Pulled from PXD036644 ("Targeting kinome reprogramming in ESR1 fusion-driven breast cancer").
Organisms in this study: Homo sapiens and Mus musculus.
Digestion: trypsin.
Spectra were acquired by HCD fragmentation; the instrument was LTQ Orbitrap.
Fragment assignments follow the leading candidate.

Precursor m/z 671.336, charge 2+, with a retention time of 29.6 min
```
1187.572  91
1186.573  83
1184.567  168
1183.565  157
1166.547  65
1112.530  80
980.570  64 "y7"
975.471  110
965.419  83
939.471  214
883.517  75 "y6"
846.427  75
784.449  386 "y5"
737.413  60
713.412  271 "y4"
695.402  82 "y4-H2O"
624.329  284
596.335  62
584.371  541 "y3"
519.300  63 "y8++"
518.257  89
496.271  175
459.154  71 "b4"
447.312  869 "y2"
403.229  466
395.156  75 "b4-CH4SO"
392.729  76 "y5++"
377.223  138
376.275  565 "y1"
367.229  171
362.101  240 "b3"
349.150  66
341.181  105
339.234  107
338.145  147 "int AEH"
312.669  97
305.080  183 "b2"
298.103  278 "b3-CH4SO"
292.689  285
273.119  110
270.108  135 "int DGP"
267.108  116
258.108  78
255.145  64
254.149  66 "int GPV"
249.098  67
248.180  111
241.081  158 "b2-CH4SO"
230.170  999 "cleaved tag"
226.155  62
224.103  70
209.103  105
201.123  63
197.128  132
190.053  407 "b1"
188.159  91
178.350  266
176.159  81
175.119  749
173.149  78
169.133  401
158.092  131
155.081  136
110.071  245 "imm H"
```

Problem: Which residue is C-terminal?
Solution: Lysine, written K.

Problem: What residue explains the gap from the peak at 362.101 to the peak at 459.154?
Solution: Between the peaks lies a gap of 97.053, matching proline (P), for which the residue mass is 97.053.

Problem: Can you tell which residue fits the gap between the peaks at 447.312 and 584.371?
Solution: Gap 137.059: histidine (H), residue mass 137.059.

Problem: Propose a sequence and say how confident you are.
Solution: (+42.01)-M(+15.99)DGPVAEHAK(+229.16) [99%]

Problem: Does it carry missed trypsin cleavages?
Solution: Missed sites: 0.

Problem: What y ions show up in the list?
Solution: y1, y2, y3, y4, y5, y6, y7 and y8.